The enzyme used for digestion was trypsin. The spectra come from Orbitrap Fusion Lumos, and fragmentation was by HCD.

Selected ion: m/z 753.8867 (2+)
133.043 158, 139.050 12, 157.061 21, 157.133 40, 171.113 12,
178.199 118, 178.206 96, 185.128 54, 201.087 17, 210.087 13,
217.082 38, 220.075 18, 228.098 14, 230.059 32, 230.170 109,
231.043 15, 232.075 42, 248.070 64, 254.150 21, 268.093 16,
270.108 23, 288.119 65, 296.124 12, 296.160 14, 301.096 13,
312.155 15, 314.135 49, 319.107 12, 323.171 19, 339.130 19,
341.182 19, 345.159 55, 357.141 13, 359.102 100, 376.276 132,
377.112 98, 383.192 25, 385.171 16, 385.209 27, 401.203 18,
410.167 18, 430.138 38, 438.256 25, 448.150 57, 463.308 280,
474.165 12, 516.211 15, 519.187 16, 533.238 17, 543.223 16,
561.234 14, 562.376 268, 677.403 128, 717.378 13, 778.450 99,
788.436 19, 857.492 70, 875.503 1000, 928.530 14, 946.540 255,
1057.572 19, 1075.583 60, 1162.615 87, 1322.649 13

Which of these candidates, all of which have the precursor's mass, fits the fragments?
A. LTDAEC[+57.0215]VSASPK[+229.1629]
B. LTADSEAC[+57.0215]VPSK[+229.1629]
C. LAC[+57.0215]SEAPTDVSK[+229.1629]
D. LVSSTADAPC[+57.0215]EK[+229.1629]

Answer C: LAC[+57.0215]SEAPTDVSK[+229.1629].

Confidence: 0.99
Matched peaks: 875.503 y6, 463.308 y2, 562.376 y3, 946.540 y7, 133.043 immonium C(cam), 376.276 y1, 677.403 y4, 230.170 cleaved tag, 359.102 C[+57.0215]SE-H2O internal, 778.450 y5, 377.112 C[+57.0215]SE internal, 1162.615 y9, 857.492 y6-H2O, 288.119 SEA internal, 248.070 C[+57.0215]S internal, 1075.583 y8, 448.150 AC[+57.0215]SE internal, 345.159 b3, 185.128 b2, 314.135 PTD internal, 232.075 AC[+57.0215] internal, 157.133 a2, 217.082 SE internal, 230.059 C[+57.0215]S-H2O internal, 438.256 y6^2+, 270.108 SEA-H2O internal, 1057.572 y8-H2O, 220.075 C[+57.0215]S-CO internal, 201.087 EA internal, 533.238 a5, 543.223 b5-H2O, 385.171 SEAP internal, 928.530 y7-H2O, 561.234 b5, 1322.649 y10, 301.096 AC[+57.0215]S-H2O internal, 319.107 AC[+57.0215]S internal, 296.124 PTD-H2O internal